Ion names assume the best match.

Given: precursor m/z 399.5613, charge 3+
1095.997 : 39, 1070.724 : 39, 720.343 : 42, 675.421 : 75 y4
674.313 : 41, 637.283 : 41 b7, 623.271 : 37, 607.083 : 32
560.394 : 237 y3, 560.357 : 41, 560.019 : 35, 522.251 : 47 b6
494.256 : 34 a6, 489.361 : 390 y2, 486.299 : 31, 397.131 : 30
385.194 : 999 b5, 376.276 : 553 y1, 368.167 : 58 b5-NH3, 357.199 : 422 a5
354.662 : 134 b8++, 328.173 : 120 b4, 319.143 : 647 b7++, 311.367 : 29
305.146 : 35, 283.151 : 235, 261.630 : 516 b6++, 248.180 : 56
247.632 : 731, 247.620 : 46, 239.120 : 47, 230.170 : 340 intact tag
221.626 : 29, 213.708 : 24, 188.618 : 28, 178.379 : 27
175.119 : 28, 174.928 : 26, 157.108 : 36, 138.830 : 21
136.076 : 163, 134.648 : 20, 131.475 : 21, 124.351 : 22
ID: RGGGGHDALK(tmt)
Probability: 99%
Molecular formula: C47[13C]4H86N17[15N]O15 | Monoisotopic mass: 1195.6625 Da | Precursor error: -0.3 ppm | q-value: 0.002 | Protein: Fibrillin-1 (FBN1, P35555) | Position in protein: 45-54 | Taxon: Homo sapiens | Order not fixed by the main ion series: R1-G4

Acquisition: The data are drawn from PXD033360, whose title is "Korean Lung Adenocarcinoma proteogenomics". The biological source of the sample is Homo sapiens. Conditions of this sample: material: lung tissue; clinical group: never-smoker lung adenocarcinoma without EGFR or ALK alteration; extract: tryptic peptides, high-pH reversed-phase fraction, global proteome; fraction: 16. Cleaved with trypsin. MS instrument: Q Exactive | fragmentation: HCD.